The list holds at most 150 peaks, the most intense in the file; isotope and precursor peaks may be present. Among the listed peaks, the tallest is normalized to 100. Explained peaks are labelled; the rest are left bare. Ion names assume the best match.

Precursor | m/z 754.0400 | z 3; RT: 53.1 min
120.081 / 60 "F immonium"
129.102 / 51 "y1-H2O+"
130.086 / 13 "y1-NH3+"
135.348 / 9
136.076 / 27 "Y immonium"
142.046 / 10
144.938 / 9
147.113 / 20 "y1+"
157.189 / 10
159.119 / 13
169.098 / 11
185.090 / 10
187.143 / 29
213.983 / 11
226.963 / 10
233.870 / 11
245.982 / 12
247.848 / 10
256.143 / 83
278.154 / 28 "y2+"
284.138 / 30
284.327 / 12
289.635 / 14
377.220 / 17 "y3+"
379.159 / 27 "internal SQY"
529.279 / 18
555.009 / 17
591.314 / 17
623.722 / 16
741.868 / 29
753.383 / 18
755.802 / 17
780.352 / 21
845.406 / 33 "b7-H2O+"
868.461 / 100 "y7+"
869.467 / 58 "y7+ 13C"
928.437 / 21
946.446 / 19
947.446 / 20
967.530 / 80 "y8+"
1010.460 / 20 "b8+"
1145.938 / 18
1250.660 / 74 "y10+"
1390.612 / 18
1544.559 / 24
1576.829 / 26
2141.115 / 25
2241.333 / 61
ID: ETVKEEFM(+15.99)PWVSQYLVMK
Probability correct: 0.90
Molecular formula: C104H158N22O30S2
Theoretical neutral mass: 2259.0956 Da
Stretches of unproven order: E1-M8, P9-W10, S12-L15

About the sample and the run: Biological source: Homo sapiens. Digestion protease: trypsin. The spectra were recorded with HCD fragmentation.